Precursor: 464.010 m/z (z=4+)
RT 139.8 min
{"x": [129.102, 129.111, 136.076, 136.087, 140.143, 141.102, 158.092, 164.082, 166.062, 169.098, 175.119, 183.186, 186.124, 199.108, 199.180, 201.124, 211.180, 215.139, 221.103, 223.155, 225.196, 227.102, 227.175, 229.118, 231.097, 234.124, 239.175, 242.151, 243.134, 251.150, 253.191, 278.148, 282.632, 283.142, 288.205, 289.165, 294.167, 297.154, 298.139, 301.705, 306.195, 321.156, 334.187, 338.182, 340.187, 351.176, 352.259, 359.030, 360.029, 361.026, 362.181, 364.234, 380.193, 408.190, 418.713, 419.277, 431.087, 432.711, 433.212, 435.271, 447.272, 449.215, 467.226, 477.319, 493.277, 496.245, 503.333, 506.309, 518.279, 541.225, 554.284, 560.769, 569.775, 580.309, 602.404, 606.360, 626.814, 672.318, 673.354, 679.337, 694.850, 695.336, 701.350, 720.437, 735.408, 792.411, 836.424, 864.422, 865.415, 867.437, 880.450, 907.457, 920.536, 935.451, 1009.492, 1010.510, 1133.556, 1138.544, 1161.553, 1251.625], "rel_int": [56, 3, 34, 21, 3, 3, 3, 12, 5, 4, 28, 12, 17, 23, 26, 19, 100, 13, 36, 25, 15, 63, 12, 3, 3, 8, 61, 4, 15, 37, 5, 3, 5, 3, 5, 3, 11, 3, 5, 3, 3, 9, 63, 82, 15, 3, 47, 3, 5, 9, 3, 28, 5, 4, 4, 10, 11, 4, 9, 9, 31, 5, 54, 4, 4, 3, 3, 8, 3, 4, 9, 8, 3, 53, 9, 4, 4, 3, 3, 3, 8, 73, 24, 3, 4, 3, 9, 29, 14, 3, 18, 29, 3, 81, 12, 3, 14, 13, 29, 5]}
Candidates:
- (+26.02)-VLLLHLEEGKDLEYR | 90%
Monoisotopic mass: 1852.0094 Da
Cleavages seen: 12 of 14
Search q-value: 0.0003
Protein: Unconventional myosin-Va (Myo5a, Q99104)
Marked peaks: 136.08 -> imm. Y | 158.09 -> y1-NH3+ | 175.12 -> y1+ | 211.18 -> a2+ | 239.18 -> b2+ | 301.71 -> b5++ | 321.16 -> y2-NH3+ | 338.18 -> y2+ | 352.26 -> b3+ | 362.18 -> HLE-H2O internal | 364.23 -> LLH internal | 380.19 -> HLE internal | 449.22 -> y3-H2O+ | 467.23 -> y3+ | 477.32 -> LLLH internal | 493.28 -> LHLE internal | 496.25 -> y8-H2O++ | 560.77 -> y9-H2O++ | 569.78 -> y9++ | 580.31 -> y4+ | 602.40 -> b5+ | 694.85 -> y11++ | 695.34 -> y5+ | 880.45 -> y7+ | 1009.49 -> y8+ | 1138.54 -> y9+ | 1251.63 -> y10+

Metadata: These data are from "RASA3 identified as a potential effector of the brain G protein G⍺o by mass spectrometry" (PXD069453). This sample is of Mus musculus origin. Conditions of this sample: material: whole brain lysate immunoprecipitate; treatment: control IgG IP; extract: gel plug in-gel tryptic digest. The proteins underwent trypsin digestion. Instrument: Q Exactive Plus, HCD.